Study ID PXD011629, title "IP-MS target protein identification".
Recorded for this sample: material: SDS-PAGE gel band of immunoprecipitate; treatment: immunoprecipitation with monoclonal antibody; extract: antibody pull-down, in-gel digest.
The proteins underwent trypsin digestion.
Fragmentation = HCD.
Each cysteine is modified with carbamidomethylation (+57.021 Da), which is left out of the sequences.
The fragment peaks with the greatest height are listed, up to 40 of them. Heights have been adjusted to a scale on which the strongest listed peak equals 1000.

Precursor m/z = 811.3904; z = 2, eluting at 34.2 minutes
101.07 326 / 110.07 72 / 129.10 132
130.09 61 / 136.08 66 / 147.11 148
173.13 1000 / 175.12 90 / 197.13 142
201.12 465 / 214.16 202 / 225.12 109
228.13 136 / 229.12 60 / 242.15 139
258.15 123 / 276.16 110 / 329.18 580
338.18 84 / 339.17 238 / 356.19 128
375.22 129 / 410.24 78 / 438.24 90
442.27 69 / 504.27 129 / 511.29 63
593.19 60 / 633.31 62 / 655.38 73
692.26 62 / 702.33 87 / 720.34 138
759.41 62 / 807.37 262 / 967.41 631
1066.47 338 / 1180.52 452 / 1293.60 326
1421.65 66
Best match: TVQLNVCSSEEVEK
Confidence: 0.99
Chemical formula: C66H112N18O27S | Calculated monoisotopic mass: 1620.7665 Da | Share of listed intensity explained: 83% | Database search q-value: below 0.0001 | Protein: D-beta-hydroxybutyrate dehydrogenase, mitochondrial (BDH1, Q02338) | Residues: 109-122 | Species: Homo sapiens | Precursor neutral mass: 1620.766 Da
Fragment matches:
101.07  Q immonium
129.10  y1-H2O
130.09  y1-NH3
147.11  y1
173.13  a2
201.12  b2
214.16  internal QL-CO
228.13  internal VQ
229.12  internal EV
242.15  internal QL
258.15  y2-H2O
276.16  y2
329.18  b3
356.19  internal QLN
375.22  y3
442.27  b4
504.27  y4
633.31  y5
655.38  b6
702.33  y6-H2O
720.34  y6
807.37  y7
967.41  y8
1066.47  y9
1180.52  y10
1293.60  y11